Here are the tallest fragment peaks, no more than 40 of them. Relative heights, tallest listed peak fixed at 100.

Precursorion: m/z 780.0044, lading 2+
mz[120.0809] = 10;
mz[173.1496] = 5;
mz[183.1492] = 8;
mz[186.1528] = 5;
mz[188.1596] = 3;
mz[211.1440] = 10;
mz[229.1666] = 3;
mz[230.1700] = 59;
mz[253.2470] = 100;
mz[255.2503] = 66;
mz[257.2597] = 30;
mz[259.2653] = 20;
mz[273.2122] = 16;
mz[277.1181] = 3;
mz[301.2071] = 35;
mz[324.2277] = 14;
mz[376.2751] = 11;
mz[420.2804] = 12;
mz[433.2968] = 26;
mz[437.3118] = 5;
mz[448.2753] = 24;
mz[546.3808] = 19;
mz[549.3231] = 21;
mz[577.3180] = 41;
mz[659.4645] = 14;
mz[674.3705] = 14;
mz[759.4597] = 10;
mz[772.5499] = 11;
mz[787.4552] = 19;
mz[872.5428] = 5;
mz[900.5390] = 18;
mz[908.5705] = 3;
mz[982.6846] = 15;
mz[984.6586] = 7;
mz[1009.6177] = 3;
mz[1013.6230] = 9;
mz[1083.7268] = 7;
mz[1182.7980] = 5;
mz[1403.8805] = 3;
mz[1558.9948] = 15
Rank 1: [+229.1629]-AFEPILLLGK[+229.1629]
Conf.: 0.99
PTMs: a TMT 6/10/11-plex tag on the N-terminus and a TMT 6/10/11-plex tag on K10 | Formula: C70[13C]8H129N13[15N]2O17 | Calculated mass: 1557.9900 Da | Explained intensity: 63% | Bond coverage: 9 of 9 | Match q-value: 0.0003 | From protein: 40S ribosomal protein S16 (KIW84_010238, A0A9D4YMT2) | Neutral mass: 1557.994 Da
Fragment ions:
mz[120.0809] = 10 <imm F>;
mz[173.1496] = 5 <n/a>;
mz[183.1492] = 8 <internal PI-CO>;
mz[186.1528] = 5 <n/a>;
mz[188.1596] = 3 <n/a>;
mz[211.1440] = 10 <internal PI>;
mz[229.1666] = 3 <n/a>;
mz[230.1700] = 59 <tag ion>;
mz[253.2470] = 100 <n/a>;
mz[255.2503] = 66 <n/a>;
mz[257.2597] = 30 <n/a>;
mz[259.2653] = 20 <n/a>;
mz[273.2122] = 16 <a1+>;
mz[277.1181] = 3 <internal FE>;
mz[301.2071] = 35 <b1+>;
mz[324.2277] = 14 <internal PIL>;
mz[376.2751] = 11 <y1+>;
mz[420.2804] = 12 <a2+>;
mz[433.2968] = 26 <y2+>;
mz[437.3118] = 5 <internal PILL>;
mz[448.2753] = 24 <b2+>;
mz[546.3808] = 19 <y3+>;
mz[549.3231] = 21 <a3+>;
mz[577.3180] = 41 <b3+>;
mz[659.4645] = 14 <y4+>;
mz[674.3705] = 14 <b4+>;
mz[759.4597] = 10 <a5+>;
mz[772.5499] = 11 <y5+>;
mz[787.4552] = 19 <b5+>;
mz[872.5428] = 5 <a6+>;
mz[900.5390] = 18 <b6+>;
mz[908.5705] = 3 <n/a>;
mz[982.6846] = 15 <y7+>;
mz[984.6586] = 7 <n/a>;
mz[1009.6177] = 3 <n/a>;
mz[1013.6230] = 9 <b7+>;
mz[1083.7268] = 7 <n/a>;
mz[1182.7980] = 5 <n/a>;
mz[1403.8805] = 3 <n/a>;
mz[1558.9948] = 15 <p+>

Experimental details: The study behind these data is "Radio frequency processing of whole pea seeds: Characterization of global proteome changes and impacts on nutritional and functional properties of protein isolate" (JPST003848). The sample material stems from Lathyrus oleraceus subsp. oleraceus. The sample: material: seed protein isolate. Enzymatic digestion was performed using trypsin. MS used: Q Exactive.